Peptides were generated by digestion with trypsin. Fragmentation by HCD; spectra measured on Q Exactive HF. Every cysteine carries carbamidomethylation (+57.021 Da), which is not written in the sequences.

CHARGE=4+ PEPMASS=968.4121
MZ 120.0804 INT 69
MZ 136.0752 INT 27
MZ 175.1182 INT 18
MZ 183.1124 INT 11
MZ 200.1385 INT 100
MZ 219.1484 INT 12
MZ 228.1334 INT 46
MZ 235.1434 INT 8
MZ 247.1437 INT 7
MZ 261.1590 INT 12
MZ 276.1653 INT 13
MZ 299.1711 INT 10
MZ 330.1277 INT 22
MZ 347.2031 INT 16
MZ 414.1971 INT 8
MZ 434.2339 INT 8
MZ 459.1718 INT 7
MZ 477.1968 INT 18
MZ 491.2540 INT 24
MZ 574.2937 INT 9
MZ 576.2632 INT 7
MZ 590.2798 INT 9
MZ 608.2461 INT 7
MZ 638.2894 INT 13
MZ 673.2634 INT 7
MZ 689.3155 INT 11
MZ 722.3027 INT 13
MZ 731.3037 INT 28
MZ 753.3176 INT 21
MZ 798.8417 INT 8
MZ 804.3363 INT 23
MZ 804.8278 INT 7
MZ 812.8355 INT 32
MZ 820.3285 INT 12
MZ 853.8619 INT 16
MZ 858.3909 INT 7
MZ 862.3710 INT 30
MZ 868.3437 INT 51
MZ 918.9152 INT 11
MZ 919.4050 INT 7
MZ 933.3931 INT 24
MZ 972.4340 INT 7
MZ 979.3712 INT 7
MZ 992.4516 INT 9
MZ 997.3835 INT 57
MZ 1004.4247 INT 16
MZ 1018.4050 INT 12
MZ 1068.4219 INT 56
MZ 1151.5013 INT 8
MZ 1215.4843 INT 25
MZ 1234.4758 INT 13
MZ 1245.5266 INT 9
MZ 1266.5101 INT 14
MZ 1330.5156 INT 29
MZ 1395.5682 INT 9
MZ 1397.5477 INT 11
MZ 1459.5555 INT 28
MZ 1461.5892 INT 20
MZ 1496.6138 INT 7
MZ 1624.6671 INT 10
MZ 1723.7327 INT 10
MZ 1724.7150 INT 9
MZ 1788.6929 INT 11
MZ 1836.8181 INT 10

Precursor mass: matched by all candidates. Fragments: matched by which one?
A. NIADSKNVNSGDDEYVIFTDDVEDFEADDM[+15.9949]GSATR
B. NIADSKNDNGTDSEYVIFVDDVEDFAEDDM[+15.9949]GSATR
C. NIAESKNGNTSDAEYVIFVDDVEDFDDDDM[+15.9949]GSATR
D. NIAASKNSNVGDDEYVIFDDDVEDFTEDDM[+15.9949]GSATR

B: NIADSKNDNGTDSEYVIFVDDVEDFAEDDM[+15.9949]GSATR. Matches (b and y ions) = 17 for A, 29 for B, 10 for C and 12 for D.

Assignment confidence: 99%
Fragment assignments: 175.1182 is y1, 276.1653 is y2, 347.2031 is y3, 434.2339 is y4, 491.2540 is y5, 638.2894 is y6, 753.3176 is y7, 868.3437 is y8, 997.3835 is y9, 1068.4219 is y10, 1215.4843 is y11, 608.2461 is y11++, 1330.5156 is y12, 1459.5555 is y13, 1788.6929 is y16, 228.1334 is b2, 299.1711 is b3, 414.1971 is b4, 858.3909 is b8, 972.4340 is b9, 1245.5266 is b12, 731.3037 is b14++, 1624.6671 is b15, 812.8355 is b15++, 1723.7327 is b16, 862.3710 is b16++, 1836.8181 is b17, 918.9152 is b17++, 992.4516 is b18++, 574.2937 is y6-CH4SO, 689.3155 is y7-CH4SO, 933.3931 is y9-CH4SO, 979.3712 is y9-H2O, 1004.4247 is y10-CH4SO, 1266.5101 is y12-CH4SO, 1395.5682 is y13-CH4SO, 722.3027 is b14-H2O++, 853.8619 is b16-NH3++, 200.1385 is a2, 219.1484 is internal FV-CO, 247.1437 is internal FV, 261.1590 is internal IF, 330.1277 is internal VDD, 459.1718 is internal DDVE, 477.1968 is internal FVDD, 120.0804 is F immonium, 136.0752 is Y immonium